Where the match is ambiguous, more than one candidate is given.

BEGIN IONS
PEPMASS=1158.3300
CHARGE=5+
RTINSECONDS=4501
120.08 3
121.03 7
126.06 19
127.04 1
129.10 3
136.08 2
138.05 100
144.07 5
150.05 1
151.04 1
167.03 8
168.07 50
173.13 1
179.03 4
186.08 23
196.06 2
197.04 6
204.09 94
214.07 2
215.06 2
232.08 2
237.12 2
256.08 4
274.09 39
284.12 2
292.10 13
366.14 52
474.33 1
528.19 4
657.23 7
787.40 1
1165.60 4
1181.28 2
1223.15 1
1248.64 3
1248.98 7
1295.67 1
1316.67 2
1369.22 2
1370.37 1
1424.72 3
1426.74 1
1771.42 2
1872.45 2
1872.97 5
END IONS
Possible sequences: unassigned
Measured neutral mass: 5786.614 Da

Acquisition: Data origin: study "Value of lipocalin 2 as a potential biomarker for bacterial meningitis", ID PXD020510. The sample analysed here came from Homo sapiens. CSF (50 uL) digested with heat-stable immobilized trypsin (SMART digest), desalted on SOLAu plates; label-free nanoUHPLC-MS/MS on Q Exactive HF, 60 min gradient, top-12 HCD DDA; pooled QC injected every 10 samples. Experimental condition: material: cerebrospinal fluid. Protein digestion was performed with trypsin. Acquisition was done on Q Exactive HF.